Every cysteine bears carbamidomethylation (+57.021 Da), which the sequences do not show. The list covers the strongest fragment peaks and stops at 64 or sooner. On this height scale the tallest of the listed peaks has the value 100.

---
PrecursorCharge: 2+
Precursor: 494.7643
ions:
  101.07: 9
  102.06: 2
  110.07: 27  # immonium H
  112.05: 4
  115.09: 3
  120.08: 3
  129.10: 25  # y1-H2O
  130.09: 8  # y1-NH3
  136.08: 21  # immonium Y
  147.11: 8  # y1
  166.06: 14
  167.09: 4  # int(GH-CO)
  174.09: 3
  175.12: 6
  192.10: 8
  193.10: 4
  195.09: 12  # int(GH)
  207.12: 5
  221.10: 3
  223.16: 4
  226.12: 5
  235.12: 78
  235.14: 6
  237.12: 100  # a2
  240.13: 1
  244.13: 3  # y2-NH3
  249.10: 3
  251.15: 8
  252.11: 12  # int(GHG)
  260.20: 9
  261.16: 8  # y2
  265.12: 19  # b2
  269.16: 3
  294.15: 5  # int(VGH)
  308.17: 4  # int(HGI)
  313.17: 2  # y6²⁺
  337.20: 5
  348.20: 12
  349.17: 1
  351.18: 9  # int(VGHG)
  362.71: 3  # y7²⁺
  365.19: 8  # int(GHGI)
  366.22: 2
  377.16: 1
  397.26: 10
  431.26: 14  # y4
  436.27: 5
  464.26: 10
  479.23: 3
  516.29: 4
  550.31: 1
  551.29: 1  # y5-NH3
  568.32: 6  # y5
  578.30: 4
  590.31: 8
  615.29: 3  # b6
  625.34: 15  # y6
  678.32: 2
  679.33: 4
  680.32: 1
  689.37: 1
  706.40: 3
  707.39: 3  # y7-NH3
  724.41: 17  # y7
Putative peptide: TYVGHGINK
Certainty: 99%
Chemical formula: C44H69N13O13
Monoisotopic mass: 987.5138 Da
Precursor mass error: +0.3 ppm
Source protein: Methionine aminopeptidase (NCU06923, Q7S3D0)
Organism: Neurospora crassa
Precursor neutral mass: 987.514 Da

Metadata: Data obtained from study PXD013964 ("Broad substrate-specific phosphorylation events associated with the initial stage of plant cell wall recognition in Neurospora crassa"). Biological source: Neurospora crassa. Conditions of this sample: strain: FGSC 2489; genotype: wild type; medium: Vogel's salts, pre-grown on 2% sucrose; treatment: cellobiose; dose: 0.5%; time: 2 minute. Proteins were cut into peptides with trypsin. Instrument | Q Exactive.